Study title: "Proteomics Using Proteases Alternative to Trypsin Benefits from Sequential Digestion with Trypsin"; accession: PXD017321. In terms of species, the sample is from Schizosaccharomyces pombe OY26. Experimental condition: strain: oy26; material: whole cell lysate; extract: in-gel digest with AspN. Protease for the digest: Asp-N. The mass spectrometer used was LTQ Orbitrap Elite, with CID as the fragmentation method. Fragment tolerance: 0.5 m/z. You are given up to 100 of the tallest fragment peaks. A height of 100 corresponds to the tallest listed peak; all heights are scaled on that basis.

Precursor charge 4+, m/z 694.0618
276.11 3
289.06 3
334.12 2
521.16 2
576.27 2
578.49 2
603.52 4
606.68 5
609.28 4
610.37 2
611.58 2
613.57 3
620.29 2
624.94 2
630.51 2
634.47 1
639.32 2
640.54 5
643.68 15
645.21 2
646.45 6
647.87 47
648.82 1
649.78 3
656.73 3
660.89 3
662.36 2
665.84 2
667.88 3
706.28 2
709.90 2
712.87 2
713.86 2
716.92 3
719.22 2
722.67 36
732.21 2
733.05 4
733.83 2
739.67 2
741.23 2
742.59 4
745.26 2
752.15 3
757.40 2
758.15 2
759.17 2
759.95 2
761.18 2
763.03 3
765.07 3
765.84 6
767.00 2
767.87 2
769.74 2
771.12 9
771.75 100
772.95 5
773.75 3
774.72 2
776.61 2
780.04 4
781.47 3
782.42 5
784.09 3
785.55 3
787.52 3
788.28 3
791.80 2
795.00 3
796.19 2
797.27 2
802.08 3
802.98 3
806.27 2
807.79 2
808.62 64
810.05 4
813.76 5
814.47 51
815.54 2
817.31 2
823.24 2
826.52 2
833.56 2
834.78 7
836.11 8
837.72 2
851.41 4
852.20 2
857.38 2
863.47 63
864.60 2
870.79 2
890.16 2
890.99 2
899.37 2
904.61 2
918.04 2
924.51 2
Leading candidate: DAFQFVEEHGEVC(cam)PANWHKGSDTI
Reliability: 0.98
Modifications: carbamidomethylation on C13; Formula: C122H173N33O40S; Mass error: -2.1 ppm; Explained intensity: 41%; From protein: Peroxiredoxin tpx1 (tpx1, O74887); Protein's organism: Schizosaccharomyces pombe; Measured neutral mass: 2772.218 Da; Order taken from the database: D1-A2, V6-I24
Peak labels: 722.67 y19(3+), 771.75 y20(3+) +F, 863.47 y22(3+) +FQ, 334.12 b3 +DAF, 609.28 b5 +QF, 814.47 b14-18(2+) or y21(3+), 610.37 b5 isotope